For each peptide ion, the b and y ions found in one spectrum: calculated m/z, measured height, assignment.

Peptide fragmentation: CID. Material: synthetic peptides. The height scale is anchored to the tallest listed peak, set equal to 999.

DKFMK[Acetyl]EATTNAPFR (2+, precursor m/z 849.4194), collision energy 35
322.187 20 <y(2)>
391.198 140 <b(3)>
419.240 549 <y(3)>
439.230 40 <y(8)^2+>
490.277 330 <y(4)>
522.238 50 <b(4)>
547.763 30 <b(9)^2+>
604.320 290 <y(5)>
640.303 40 <b(11)^2+>
654.324 40 <y(11)^2+>
688.829 50 <b(12)^2+>
692.344 350 <b(5)>
705.368 430 <y(6)>
727.858 140 <y(12)^2+>
762.364 90 <b(13)^2+>
791.906 509 <y(13)^2+>
806.416 689 <y(7)>
821.386 559 <b(6)>
877.453 639 <y(8)>
892.423 260 <b(7)>
993.471 160 <b(8)>
1006.495 999 <y(9)>
1094.519 90 <b(9)>
1176.601 619 <y(10)>
1208.562 210 <b(10)>
1279.599 450 <b(11)>
1307.641 549 <y(11)>
1376.651 40 <b(12)>
1454.710 290 <y(12)>
1523.720 70 <b(13)>

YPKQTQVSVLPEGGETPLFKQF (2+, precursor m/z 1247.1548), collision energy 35
389.218 20 <b(3)>
422.240 30 <y(3)>
517.277 20 <b(4)>
569.308 30 <y(4)>
618.325 20 <b(5)>
682.392 50 <y(5)>
746.383 50 <b(6)>
779.445 190 <y(6)>
781.417 20 <y(14)^2+>
845.452 190 <b(7)>
880.493 100 <y(7)>
932.484 50 <b(8)>
1031.552 310 <b(9)>
1036.539 20 <b(19)^2+>
1053.049 20 <y(19)^2+>
1066.557 30 <y(9)>
1100.586 90 <b(20)^2+>
1117.097 559 <y(20)^2+>
1123.578 200 <y(10)>
1144.636 839 <b(10)>
1164.615 270 <b(21)^2+>
1165.623 60 <y(21)^2+>
1349.674 999 <y(12)>
1370.731 130 <b(12)>
1427.753 30 <b(13)>
1462.758 400 <y(13)>
1484.774 30 <b(14)>
1561.826 70 <y(14)>
1613.817 90 <b(15)>
1648.858 260 <y(15)>
1714.865 190 <b(16)>
1747.927 80 <y(16)>
1811.917 10 <b(17)>
1875.985 20 <y(17)>
1925.001 50 <b(18)>
1977.033 60 <y(18)>

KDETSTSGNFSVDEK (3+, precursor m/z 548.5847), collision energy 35
245.629 20 <y(4)^2+>
276.155 120 <y(2)>
289.145 20 <y(5)^2+>
362.679 120 <y(6)^2+>
373.172 40 <b(3)>
375.169 20 <b(7)^2+>
391.182 190 <y(3)>
403.680 40 <b(8)^2+>
419.701 130 <y(7)^2+>
448.211 90 <y(8)^2+>
460.701 180 <b(9)^2+>
474.219 60 <b(4)>
490.251 240 <y(4)>
491.727 180 <y(9)^2+>
534.236 559 <b(10)^2+>
542.251 50 <y(10)^2+>
561.251 70 <b(5)>
577.283 999 <y(5)>
585.767 20 <y(11)^2+>
627.286 90 <b(12)^2+>
636.291 10 <y(12)^2+>
662.299 180 <b(6)>
684.799 150 <b(13)^2+>
700.812 30 <y(13)^2+>
724.351 330 <y(6)>
749.331 230 <b(7)>
758.326 20 <y(14)^2+>
806.353 100 <b(8)>
838.394 110 <y(7)>
895.416 100 <y(8)>
920.396 120 <b(9)>
982.448 40 <y(9)>
1067.464 20 <b(10)>

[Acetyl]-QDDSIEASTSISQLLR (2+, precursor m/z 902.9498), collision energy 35
286.103 30 <b(2)>
288.203 110 <y(2)>
401.287 310 <y(3)>
459.274 20 <y(8)^2+>
488.162 90 <b(4)>
502.790 20 <y(9)^2+>
529.346 370 <y(4)>
538.309 30 <y(10)^2+>
601.246 160 <b(5)>
602.830 20 <y(11)^2+>
616.378 999 <y(5)>
659.372 30 <y(12)^2+>
702.888 70 <y(13)^2+>
729.462 320 <y(6)>
730.289 310 <b(6)>
760.402 50 <y(14)^2+>
801.326 410 <b(7)>
816.494 579 <y(7)>
817.915 400 <y(15)^2+>
888.358 190 <b(8)>
917.541 260 <y(8)>
989.406 60 <b(9)>
1004.573 480 <y(9)>
1075.611 330 <y(10)>
1076.438 130 <b(10)>
1189.522 120 <b(11)>
1204.653 390 <y(11)>
1276.554 200 <b(12)>
1317.737 50 <y(12)>
1404.613 50 <b(13)>
1517.697 240 <b(14)>
1519.796 20 <y(14)>
1630.781 739 <b(15)>

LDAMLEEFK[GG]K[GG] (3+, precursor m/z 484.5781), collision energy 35
229.118 190 <b(2)>
252.150 30 <y(2)^2+>
261.156 999 <y(1)>
300.155 130 <b(3)>
325.685 150 <y(3)^2+>
390.206 80 <y(4)^2+>
431.196 140 <b(4)>
454.727 150 <y(5)^2+>
503.294 370 <y(2)>
511.269 340 <y(6)^2+>
544.280 170 <b(5)>
576.790 110 <y(7)^2+>
596.289 200 <b(9)^2+>
612.308 769 <y(8)^2+>
650.362 280 <y(3)>
669.822 529 <y(9)^2+>
673.323 130 <b(6)>
779.405 110 <y(4)>
802.365 180 <b(7)>
908.447 10 <y(5)>
949.434 10 <b(8)>

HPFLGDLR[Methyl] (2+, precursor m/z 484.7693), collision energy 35
189.135 30 <y(1)>
235.119 330 <b(2)>
302.219 999 <y(2)>
367.713 20 <y(6)^2+>
382.187 10 <b(3)>
390.706 10 <b(7)^2+>
416.240 460 <y(7)^2+>
417.246 80 <y(3)>
474.267 20 <y(4)>
552.293 70 <b(5)>
587.351 50 <y(5)>
667.320 500 <b(6)>
734.420 370 <y(6)>
831.472 140 <y(7)>

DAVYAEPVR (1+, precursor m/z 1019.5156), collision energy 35
371.240 100 <y(3)>
571.320 20 <y(5)>
649.283 10 <b(6)>
734.383 20 <y(6)>
833.452 30 <y(7)>
904.489 999 <y(8)>

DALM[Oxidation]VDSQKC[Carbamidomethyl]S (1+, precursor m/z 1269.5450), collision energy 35
394.175 70 <y(3)>
447.191 150 <b(4)>
522.234 80 <y(4)>
546.259 220 <b(5)>
609.266 549 <y(5)>
661.286 140 <b(6)>
724.293 320 <y(6)>
748.318 140 <b(7)>
823.361 230 <y(7)>
876.377 470 <b(8)>
970.397 210 <y(8)>
1004.472 200 <b(9)>
1083.481 230 <y(9)>
1154.518 809 <y(10)>
1164.502 999 <b(10)>